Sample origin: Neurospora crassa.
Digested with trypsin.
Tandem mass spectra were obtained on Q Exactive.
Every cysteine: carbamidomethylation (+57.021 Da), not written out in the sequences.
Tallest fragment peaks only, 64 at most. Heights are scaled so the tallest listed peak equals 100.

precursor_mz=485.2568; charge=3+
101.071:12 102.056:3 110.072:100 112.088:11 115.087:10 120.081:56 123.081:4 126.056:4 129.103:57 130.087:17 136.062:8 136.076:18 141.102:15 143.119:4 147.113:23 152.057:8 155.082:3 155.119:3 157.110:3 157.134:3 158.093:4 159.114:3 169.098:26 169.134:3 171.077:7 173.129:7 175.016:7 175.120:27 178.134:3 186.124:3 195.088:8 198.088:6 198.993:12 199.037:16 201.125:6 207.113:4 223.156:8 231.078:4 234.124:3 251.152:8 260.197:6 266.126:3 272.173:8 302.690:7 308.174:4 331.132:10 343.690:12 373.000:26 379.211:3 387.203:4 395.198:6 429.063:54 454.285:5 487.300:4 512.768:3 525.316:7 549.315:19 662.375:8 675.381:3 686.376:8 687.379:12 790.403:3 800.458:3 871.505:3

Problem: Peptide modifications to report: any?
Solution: No.

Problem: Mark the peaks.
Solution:
147.11: y1+
260.20: y2+
525.32: y5+
662.38: y6+
512.77: y9++
129.10: y1-H2O+
130.09: y1-NH3+
387.20: y7-NH3++
198.09: b2-H2O+
101.07: a1+
266.13: internal HAG
308.17: internal GHL
379.21: internal AGHL
110.07: imm. H
120.08: imm. F

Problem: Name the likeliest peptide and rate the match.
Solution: QSLTSFQHAGHLK
Estimated probability: 99%

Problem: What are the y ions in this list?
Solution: y1, y2, y5, y6 and y9.

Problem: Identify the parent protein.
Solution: NADP-specific glutamate dehydrogenase (gdh, P00369), residues 279 to 291.

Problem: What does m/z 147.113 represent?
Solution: The peak at m/z 147.113 is assigned to y1+, which represents the last residue (K), charge 1+.

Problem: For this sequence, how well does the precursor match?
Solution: The error is +0.8 ppm relative to the theoretical m/z of 485.2564.